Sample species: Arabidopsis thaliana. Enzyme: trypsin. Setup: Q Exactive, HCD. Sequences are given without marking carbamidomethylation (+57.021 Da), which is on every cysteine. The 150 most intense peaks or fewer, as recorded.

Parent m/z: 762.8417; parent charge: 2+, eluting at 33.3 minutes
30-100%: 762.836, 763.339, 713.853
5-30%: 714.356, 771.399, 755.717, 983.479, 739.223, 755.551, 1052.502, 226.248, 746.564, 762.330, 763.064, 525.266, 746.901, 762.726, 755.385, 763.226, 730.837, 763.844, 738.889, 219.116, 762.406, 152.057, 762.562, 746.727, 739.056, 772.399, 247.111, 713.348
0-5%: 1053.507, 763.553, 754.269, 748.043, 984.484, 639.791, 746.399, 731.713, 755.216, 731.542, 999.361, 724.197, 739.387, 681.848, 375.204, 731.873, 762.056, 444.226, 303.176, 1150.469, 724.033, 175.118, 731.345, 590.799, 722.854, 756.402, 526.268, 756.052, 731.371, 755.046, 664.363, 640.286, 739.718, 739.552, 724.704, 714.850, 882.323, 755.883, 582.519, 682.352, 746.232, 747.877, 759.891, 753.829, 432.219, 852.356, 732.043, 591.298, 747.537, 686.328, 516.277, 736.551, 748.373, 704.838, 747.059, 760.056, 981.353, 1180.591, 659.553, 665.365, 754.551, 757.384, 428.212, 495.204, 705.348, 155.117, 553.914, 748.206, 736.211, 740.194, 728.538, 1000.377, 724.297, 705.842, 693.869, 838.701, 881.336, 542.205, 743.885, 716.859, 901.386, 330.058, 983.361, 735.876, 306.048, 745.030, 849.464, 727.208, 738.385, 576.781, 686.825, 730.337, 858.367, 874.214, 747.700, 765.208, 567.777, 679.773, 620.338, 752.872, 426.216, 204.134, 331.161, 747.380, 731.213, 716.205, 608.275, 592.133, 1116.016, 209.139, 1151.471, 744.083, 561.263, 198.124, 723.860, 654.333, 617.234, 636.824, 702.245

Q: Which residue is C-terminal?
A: Arginine, i.e. R.

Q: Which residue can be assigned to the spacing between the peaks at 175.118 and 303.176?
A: A residue mass of 128.059, that of glutamine (Q), matches the observed gap of 128.058.

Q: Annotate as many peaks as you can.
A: 175.118 y1 +R; 303.176 y2 +Q; 432.219 y3 +E; 561.263 y4 +E; 771.399 y6 +PL; 983.479 y8 +PD; 1150.469 y9 +S[Phospho]; 639.791 y10²⁺ +K; 247.111 b2 +M[Oxidation]V; 375.204 b3 +K; 542.205 b4 +S[Phospho]; 1052.502 y9-H3PO4; 1180.591 y10-H3PO4; 590.799 y10-H3PO4²⁺; 444.226 b4-H3PO4; 219.116 a2; 713.853 precursor-H3PO4²⁺; 730.837 precursor-CH4SO²⁺; 753.829 precursor-H2O²⁺; 762.836 precursor²⁺; 591.298 y10-H3PO4²⁺ iso1; 714.356 precursor-H3PO4²⁺ iso1; 731.345 precursor-CH4SO²⁺ iso1; 763.339 precursor²⁺ iso1; 763.844 precursor²⁺ iso2; 772.399 y6 iso1; 984.484 y8 iso1; 1053.507 y9-H3PO4 iso1; 1151.471 y9 iso1

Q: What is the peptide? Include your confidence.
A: M[Oxidation]VKS[Phospho]PDPLEEQR (99%)

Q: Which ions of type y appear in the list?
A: y1, y2, y3, y4, y6, y8, y9 and y10.

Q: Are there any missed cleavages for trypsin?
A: After K3; 1 in total.

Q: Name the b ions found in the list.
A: b2, b3 and b4.

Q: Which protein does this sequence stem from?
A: cyclin-dependent kinase (AT9943_LOCUS4874, A0A7G2E4R9), residues 725 to 736 (not unique: other genes encoding it, 3).